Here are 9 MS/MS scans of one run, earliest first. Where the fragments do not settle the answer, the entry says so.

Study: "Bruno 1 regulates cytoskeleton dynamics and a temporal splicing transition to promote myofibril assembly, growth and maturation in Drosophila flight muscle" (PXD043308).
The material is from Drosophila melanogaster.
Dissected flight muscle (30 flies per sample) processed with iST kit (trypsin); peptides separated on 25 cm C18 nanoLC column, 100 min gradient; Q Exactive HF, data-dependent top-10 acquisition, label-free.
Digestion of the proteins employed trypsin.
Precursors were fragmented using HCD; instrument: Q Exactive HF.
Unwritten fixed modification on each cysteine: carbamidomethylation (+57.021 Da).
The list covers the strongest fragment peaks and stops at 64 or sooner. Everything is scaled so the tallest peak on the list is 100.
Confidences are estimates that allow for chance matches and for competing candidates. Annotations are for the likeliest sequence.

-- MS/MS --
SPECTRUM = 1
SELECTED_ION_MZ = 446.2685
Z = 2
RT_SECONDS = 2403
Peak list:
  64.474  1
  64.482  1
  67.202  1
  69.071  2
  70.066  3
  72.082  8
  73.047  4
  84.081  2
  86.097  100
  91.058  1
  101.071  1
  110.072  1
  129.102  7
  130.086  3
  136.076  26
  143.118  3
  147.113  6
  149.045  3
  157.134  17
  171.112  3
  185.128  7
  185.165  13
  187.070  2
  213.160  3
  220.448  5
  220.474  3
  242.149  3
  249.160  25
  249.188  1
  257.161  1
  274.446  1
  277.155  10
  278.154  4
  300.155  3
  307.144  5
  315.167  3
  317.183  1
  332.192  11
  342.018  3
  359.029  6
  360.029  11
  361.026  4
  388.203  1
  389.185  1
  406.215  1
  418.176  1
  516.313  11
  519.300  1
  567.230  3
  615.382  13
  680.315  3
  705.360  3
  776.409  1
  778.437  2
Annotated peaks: y1 +K = 147.11 | y3 +GQ = 332.19 | y5 +AI = 516.31 | y6 +V = 615.38 | b2 +IY = 277.16 | y1-18 = 129.10 | y1-17 = 130.09 | y2-18 = 257.16 | y3-17 = 315.17 | a2 = 249.16 | int. VA-28 = 143.12 | int. AI-28 = 157.13 | int. VA = 171.11 | int. AI = 185.13 | int. AIG = 242.15 | Imm-V = 72.08 | Imm-K-17 = 84.08 | Imm-L/I = 86.10 | Imm-Q = 101.07 | Imm-Y = 136.08
Interpretation: IYVAIGQK, 98%

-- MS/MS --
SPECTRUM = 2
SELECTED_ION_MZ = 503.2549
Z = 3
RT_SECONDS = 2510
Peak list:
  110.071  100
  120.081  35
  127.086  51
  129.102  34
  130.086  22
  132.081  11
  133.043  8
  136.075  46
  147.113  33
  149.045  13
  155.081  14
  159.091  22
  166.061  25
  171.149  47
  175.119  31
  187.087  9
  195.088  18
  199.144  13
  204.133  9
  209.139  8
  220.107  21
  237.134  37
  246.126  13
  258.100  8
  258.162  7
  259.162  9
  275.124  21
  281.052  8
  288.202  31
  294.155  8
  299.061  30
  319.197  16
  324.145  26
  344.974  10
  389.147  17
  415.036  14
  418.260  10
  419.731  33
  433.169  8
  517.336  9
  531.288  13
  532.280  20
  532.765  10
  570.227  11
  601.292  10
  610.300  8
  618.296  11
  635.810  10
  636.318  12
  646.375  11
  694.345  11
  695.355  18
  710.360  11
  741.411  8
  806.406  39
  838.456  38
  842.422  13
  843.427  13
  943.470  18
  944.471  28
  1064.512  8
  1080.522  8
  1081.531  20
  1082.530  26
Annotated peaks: y1 +K = 147.11 | y2 +G = 204.13 | y7 = 838.46 | y7(2+) = 419.73 | y11(2+) = 635.81 | b2 +VH = 237.13 | b3 +G = 294.16 | y1-18 = 129.10 | y1-17 = 130.09 | a2 = 209.14 | int. GPYD = 433.17 | Imm-H = 110.07 | Imm-F = 120.08 | Imm-Y = 136.08 | y11(2+) isotope = 636.32
Interpretation: VHGPYDPARFYGK picked at isotope +1, 99%

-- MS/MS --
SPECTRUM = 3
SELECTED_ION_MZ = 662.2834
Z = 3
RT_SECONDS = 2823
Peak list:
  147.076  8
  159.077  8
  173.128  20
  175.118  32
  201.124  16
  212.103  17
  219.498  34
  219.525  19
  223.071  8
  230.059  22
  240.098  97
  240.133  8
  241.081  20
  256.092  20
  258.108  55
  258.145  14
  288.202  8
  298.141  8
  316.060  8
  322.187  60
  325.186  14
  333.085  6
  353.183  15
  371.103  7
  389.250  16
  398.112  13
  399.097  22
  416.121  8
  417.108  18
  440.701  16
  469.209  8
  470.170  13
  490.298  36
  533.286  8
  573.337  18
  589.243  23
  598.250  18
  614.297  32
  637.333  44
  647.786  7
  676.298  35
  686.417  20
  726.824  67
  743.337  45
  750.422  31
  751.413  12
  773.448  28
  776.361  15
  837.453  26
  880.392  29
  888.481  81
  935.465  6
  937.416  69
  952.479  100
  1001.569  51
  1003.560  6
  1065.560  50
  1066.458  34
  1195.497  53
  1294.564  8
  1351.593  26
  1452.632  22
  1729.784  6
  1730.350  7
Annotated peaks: y1 +R = 175.12 | y2 +F = 322.19 | y4 +YE = 614.30 | y5 +E = 743.34 | y6 +H = 880.39 | y6(2+) = 440.70 | y7 +G = 937.42 | y7(2+) = 469.21 | y8 +E = 1066.46 | y9 +E = 1195.50 | y9(2+) = 598.25 | y10 +V = 1294.56 | y10(2+) = 647.79 | y11 +G = 1351.59 | y11(2+) = 676.30 | y12 +T = 1452.63 | y12(2+) = 726.82 | y13(2+) +V = 776.36 | b3 +CN[Deamidated]G = 333.09 | y9-18(2+) = 589.24 | b3-17 = 316.06 | b4-18 = 416.12 | b4-17 = 417.11 | int. GTV-18 = 240.13 | int. GTV = 258.15
Interpretation: CN[Deamidated]GTVTGVEEGHEYEFR, 98%

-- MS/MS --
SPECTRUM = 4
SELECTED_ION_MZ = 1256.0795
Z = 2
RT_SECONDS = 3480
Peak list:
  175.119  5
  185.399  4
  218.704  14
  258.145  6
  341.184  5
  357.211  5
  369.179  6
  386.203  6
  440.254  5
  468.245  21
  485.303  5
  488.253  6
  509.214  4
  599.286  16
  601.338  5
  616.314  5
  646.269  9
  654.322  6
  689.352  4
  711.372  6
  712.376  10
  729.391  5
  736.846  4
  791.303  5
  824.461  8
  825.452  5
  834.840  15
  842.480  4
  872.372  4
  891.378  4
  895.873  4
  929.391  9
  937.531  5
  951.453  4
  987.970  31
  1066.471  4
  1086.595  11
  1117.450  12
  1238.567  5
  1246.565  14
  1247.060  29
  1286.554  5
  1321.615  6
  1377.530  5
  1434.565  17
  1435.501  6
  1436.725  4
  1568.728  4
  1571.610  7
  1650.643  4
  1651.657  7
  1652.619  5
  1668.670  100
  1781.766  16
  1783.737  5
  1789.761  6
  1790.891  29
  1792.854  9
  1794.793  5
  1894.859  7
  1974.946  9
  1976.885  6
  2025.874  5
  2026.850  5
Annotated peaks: y1 +R = 175.12 | y4 +SSC = 509.21 | y5 +H = 646.27 | y7 +PE = 872.37 | y8 +G = 929.39 | y10 +GM = 1117.45 | y12 +ME = 1377.53 | y13 +G = 1434.57 | y14 +H = 1571.61 | y15 +P = 1668.67 | y15(2+) = 834.84 | y16 +L = 1781.77 | y16(2+) = 891.38 | y17 +L = 1894.86 | y18 +M = 2025.87 | b4 = 386.20 | b6 +VM = 616.31 | b7 +L = 729.39 | b8 +L = 842.48 | y15-18 = 1650.64 | y15-17 = 1651.66 | b4-17 = 369.18 | b5-17 = 468.25 | b6-17 = 599.29 | b7-18 = 711.37 | b7-17 = 712.38 | b8-18 = 824.46 | b8-17 = 825.45 | precursor-18(2+) = 1246.57 | precursor-17(2+) = 1247.06 | int. SGL = 258.15 | int. SGLV = 357.21
Interpretation: QSGLVMLLPHGMEGMGPEHSSCR picked at isotope +1, 99%

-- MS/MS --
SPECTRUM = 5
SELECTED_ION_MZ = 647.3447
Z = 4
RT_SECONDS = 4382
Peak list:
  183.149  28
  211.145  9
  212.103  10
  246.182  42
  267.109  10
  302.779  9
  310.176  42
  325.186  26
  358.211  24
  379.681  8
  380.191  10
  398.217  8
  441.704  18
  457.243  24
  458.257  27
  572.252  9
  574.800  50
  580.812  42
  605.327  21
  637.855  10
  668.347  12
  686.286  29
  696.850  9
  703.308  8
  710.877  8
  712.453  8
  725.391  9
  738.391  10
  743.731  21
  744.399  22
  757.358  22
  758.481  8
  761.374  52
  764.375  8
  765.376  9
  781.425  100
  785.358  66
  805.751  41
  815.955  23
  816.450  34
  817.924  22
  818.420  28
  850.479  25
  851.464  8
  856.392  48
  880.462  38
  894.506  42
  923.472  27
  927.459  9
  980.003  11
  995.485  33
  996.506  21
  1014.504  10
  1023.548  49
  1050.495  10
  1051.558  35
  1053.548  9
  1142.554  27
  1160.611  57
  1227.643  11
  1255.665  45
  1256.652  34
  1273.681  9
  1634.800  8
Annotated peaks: y2 +YK = 310.18 | y3 +F = 457.24 | y6 +PNL = 781.43 | y7 +I = 894.51 | y8 +E = 1023.55 | y9 +H = 1160.61 | y9(2+) = 580.81 | y10 +L = 1273.68 | y11(2+) +F = 710.88 | y13(2+) +PI = 815.96 | y16(2+) +DNV = 980.00 | y19(3+) +GRG = 743.73 | y21(3+) +AD = 805.75 | b9 = 856.39 | y10-18 = 1255.67 | y10-17 = 1256.65 | int. IPN = 325.19 | int. PIF = 358.21 | int. LHE = 380.19 | int. FLH = 398.22 | y13(2+) isotope = 816.45
Interpretation: AVADGRGDNVPIFLHEIPNLFYK picked at isotope +1, 99%

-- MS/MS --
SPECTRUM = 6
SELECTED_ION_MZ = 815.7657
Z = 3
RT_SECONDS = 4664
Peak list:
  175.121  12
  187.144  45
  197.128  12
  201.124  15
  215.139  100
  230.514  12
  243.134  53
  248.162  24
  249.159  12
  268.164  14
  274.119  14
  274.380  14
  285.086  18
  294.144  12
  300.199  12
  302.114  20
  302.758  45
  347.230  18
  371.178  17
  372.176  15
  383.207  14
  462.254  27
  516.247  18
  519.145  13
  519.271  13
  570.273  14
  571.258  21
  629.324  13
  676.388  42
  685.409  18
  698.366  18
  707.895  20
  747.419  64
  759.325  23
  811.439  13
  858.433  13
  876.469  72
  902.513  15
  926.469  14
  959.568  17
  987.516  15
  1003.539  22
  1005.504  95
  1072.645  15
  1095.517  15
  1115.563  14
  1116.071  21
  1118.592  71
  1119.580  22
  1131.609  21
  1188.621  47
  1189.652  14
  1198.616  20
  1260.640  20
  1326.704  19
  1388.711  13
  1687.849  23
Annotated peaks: y2 +TK = 248.16 | y3 +V = 347.23 | y4 +D = 462.25 | y6 +TI = 676.39 | y7 +A = 747.42 | y8 +E = 876.47 | y9 +E = 1005.50 | y10 +I = 1118.59 | y15 = 1687.85 | y19(2+) = 1115.56 | b2 +LT = 215.14 | b4 +WD = 516.25 | b5 +L = 629.32 | b10 = 1198.62 | b11 +Q = 1326.70 | y9-18 = 987.52 | b2-18 = 197.13 | b3-18 = 383.21 | b16-18(2+) = 926.47 | a2 = 187.14 | int. VT = 201.12 | int. IE = 243.13 | int. CL = 274.12 | int. WD = 302.11 | int. IEE = 372.18 | int. PCLAQ = 570.27 | y19(2+) isotope = 1116.07
Interpretation: LTWDLKPCLAQIEEATIDVTK picked at isotope +1, 99%

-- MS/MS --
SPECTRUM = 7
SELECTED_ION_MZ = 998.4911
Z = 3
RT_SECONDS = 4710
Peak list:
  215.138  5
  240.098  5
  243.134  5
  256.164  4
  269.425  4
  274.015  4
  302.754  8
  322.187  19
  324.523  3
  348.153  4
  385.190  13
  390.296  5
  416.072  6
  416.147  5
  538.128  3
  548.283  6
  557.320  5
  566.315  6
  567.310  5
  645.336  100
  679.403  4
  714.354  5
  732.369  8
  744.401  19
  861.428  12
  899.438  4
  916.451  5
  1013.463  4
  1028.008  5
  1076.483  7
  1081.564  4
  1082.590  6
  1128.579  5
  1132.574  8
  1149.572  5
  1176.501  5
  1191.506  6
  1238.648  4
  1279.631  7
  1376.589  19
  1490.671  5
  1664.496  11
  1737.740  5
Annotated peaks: y2 +FR = 322.19 | y4 +PE = 548.28 | y5 +P = 645.34 | y8 +GDV = 916.45 | y9 +C = 1076.48 | y10 +D = 1191.51 | y12 +GQ = 1376.59 | int. VPGM = 385.19
Interpretation: IVPGMVFTVEPGIYIGQDCGDVPPEFR picked at isotope +1, 90%

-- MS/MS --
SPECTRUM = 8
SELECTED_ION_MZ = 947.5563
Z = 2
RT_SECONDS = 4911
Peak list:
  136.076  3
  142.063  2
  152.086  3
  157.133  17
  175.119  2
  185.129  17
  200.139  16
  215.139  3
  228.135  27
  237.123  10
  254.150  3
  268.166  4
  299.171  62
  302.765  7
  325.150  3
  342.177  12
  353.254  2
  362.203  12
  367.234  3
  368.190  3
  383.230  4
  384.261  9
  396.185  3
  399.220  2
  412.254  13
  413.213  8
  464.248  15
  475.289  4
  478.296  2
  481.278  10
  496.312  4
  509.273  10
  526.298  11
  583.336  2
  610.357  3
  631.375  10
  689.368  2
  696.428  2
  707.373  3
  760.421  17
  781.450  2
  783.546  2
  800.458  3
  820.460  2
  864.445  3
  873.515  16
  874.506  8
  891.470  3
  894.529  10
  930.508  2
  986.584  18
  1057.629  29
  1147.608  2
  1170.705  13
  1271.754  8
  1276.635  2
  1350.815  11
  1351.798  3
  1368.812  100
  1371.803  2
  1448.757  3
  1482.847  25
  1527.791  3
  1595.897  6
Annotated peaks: y4 = 362.20 | y5 +L = 475.29 | y6 +K[Formyl] = 631.38 | y7 +E = 760.42 | y8 +I = 873.52 | y9 +L = 986.58 | y10 +A = 1057.63 | y11 +L = 1170.71 | y12 +T = 1271.75 | y13 +P = 1368.81 | y14 +N = 1482.85 | b2 +AL = 185.13 | b3 +N = 299.17 | b4 +L = 412.25 | b5 +N = 526.30 | b17(2+) = 874.51 | y13-18 = 1350.82 | y13-17 = 1351.80 | b5-17 = 509.27 | b7-17 = 707.37 | b8-17 = 820.46 | a2 = 157.13 | a4 = 384.26 | int. LN-28 = 200.14 | int. TL = 215.14 | int. LN = 228.14 | int. NLN = 342.18 | int. PTLA = 383.23 | int. PTLAL = 496.31
Interpretation: ALNLNPTLALIEK[Formyl]LGGTK, 90%

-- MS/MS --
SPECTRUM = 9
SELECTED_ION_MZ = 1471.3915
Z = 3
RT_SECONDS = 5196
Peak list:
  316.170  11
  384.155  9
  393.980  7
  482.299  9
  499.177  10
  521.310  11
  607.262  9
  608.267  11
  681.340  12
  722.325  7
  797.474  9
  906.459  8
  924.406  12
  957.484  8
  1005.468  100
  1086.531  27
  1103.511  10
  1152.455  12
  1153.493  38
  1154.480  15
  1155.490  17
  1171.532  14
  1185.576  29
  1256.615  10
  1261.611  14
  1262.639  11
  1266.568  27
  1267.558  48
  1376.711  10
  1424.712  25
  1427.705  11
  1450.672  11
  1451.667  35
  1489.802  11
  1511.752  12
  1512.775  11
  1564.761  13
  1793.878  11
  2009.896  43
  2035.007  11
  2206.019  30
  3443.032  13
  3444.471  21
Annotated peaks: y4 = 521.31 | y5 +C = 681.34 | y7 +LY = 957.48 | y8 +E = 1086.53 | y9 +V = 1185.58 | y10 +A = 1256.62 | y12 +PA = 1424.71 | y13 +S = 1511.75 | y18 = 2009.90 | y18(2+) = 1005.47 | y20 +PV = 2206.02 | y20(2+) = 1103.51 | int. PGNDD = 499.18
Interpretation: M[Oxidation]AIPTIGIVDSNCNPNLITYPVPGNDDSPAAVELYCNLFK picked at isotope +3, 35%; MAIP[Oxidation]TIGIVDSNCNPNLITYPVPGNDDSPAAVELYCNLFK picked at isotope +3, 25%; MAIPTIGIVDSNCNP[Oxidation]NLITYPVPGNDDSPAAVELYCNLFK picked at isotope +3, 20%; another sequence or form, 20%